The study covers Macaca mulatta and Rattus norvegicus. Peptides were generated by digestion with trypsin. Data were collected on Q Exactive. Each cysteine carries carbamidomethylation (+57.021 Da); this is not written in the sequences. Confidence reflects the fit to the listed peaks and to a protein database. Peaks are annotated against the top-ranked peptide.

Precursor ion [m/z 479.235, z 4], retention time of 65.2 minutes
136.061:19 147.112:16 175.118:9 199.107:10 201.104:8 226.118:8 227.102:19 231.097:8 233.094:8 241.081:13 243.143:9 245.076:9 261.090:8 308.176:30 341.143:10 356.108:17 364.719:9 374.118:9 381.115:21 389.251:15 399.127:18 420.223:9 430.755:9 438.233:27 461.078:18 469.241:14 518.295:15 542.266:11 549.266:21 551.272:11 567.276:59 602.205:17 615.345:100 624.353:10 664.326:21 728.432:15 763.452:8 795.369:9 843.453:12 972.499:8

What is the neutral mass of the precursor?
1912.911 Da, which is the difference m/z − 1.00728 multiplied by 4.

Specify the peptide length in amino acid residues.
16 amino acid residues.

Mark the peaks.
y1+ (147.112), y3+ (389.251), y4+ (518.295), y5+ (615.345), y5++ (308.176), y6+ (728.432), y6++ (364.719), y7+ (843.453), y8+ (972.499), y9++ (551.272), b2+ (231.097), y9-H2O++ (542.266), b4-H2O+ (438.233), b5-H2O+ (567.276), b6-H2O+ (664.326), b7-H2O+ (795.369), internal PE-CO (199.107), internal PE (227.102), internal ME-CO (233.094), internal NK (243.143), internal ED (245.076), internal ME (261.090), internal PEN (341.143), internal EED-H2O (356.108), internal EED (374.118), internal PENK (469.241)

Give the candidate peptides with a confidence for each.
ETKPEPMEEDLPENKK (99%)

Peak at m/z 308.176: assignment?
m/z 308.176 is assigned as y5++, that is, the last 5 residues (PENKK), charge 2+.

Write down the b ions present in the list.
b2.